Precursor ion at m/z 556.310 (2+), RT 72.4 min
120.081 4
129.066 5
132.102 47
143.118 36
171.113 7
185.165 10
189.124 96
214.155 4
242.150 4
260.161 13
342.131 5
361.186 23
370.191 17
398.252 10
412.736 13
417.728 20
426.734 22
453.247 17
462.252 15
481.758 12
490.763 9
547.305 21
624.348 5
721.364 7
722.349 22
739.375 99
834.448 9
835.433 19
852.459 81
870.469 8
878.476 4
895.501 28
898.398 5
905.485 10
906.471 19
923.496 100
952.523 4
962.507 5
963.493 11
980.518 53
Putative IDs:
#1 QLRPEDLAGL, probability 99%
Elemental formula: C48H82N14O16
Theoretical neutral mass: 1110.6033 Da
Explained intensity: 92%
Backbone bonds with an ion: 7 of 9
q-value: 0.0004
Protein match: Vasorin (VASN, Q6EMK4)
Species: Homo sapiens
Peptide ends: one end was not made by the enzyme
Marked peaks: 923.50 (b8+) | 739.38 (b6+) | 189.12 (y2+) | 852.46 (b7+) | 980.52 (b9+) | 132.10 (y1+) | 895.50 (a8+) | 361.19 (b6-H2O++) | 426.73 (b7++) | 722.35 (b6-NH3+) | 547.31 (p-H2O++) | 417.73 (b7-H2O++) | 835.43 (b7-NH3+) | 906.47 (b8-NH3+) | 453.25 (b8-H2O++) | 370.19 (b6++) | 462.25 (b8++) | 260.16 (y3+) | 481.76 (b9-H2O++) | 963.49 (b9-NH3+) | 398.25 (b3+) | 905.49 (b8-H2O+) | 834.45 (b7-H2O+) | 490.76 (b9++) | 870.47 (y8+) | 171.11 (y2-H2O+) | 721.36 (b6-H2O+) | 129.07 (int(AG)) | 962.51 (b9-H2O+) | 624.35 (b5+) | 342.13 (int(PED)) | 952.52 (a9+) | 242.15 (b2+) | 214.16 (a2+)

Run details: Species sampled: Homo sapiens. Experimental condition: method: Orbitrap Fusion Lumos, chymotrypsin digest, EThcD. enzyme=chymotrypsin. Spectra were acquired by HCD fragmentation.